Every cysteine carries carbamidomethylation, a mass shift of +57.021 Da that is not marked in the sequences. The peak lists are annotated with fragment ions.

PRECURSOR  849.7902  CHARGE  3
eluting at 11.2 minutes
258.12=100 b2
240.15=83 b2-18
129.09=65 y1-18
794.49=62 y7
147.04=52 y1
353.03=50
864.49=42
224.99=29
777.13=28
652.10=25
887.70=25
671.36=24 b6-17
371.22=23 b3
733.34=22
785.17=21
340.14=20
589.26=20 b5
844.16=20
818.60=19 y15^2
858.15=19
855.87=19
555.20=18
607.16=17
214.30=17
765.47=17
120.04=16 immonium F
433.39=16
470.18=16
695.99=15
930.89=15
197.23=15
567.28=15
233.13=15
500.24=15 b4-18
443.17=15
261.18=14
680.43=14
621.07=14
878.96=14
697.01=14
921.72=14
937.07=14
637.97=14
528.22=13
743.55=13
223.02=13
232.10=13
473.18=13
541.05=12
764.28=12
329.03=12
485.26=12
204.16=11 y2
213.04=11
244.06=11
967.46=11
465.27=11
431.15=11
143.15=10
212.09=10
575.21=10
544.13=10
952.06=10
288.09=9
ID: EQLFAVSHDKLLAVSDRYLGTGK
Estimated confidence: 90%
Modifications: none | Theoretical neutral mass: 2546.3493 Da | Error: -0.2 ppm | Intensity explained: 37% | Cleavages seen: 7 of 22 | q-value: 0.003 | Observed mass: 2546.349 Da

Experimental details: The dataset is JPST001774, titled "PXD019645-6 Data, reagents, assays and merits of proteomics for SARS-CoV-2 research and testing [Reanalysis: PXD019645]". Proteolysis was carried out with trypsin. Tandem mass spectra were obtained on Orbitrap Fusion Lumos. MS2 resolution: low (0.5 m/z tolerance).